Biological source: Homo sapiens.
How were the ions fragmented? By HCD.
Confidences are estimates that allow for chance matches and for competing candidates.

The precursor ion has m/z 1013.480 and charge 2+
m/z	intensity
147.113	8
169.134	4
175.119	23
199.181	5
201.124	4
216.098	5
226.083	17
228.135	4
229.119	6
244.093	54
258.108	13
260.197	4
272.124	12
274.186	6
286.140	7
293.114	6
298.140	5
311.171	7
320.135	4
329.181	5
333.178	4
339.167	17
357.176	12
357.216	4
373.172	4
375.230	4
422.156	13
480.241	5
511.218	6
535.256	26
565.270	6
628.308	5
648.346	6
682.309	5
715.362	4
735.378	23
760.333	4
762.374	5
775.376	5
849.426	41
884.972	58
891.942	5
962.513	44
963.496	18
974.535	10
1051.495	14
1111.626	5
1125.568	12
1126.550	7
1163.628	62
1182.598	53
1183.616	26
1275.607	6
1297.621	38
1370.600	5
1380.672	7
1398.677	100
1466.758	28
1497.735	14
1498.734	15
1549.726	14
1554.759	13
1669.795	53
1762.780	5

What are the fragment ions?
y1 = 175.119, internal VT = 201.124, a2 = 216.098, b2-H2O = 226.083, internal NI = 228.135, internal IN(deam) = 229.119, b2 = 244.093, internal N(deam)GV = 272.124, y2 = 274.186, internal IN(deam)G = 286.140, a3 = 329.181, b3-H2O = 339.167, b3 = 357.176, internal N(deam)GVT = 373.172, y3 = 375.230, b5-H2O = 511.218, y4 = 535.256, y5 = 648.346, y6 = 735.378, y7 = 849.426, y16^2 = 891.942, y8 = 962.513, y9 = 1125.568, y10 = 1182.598, y11 = 1297.621, y12-H2O = 1380.672, y12 = 1398.677, y13 = 1497.735, y13 isotope = 1498.734, y14 = 1554.759, y15 = 1669.795

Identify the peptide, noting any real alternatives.
1) ENIN(deam)GVTDGYLNSLC(cam)TVR [99%]

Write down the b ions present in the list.
b2 and b3.

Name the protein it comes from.
Desmoplakin (DSP, P15924), residues 754 to 771.

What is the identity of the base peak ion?
m/z: 1398.677 | Ion: y12 | Description: the last 12 residues (TDGYLNSLCTVR), charge 1+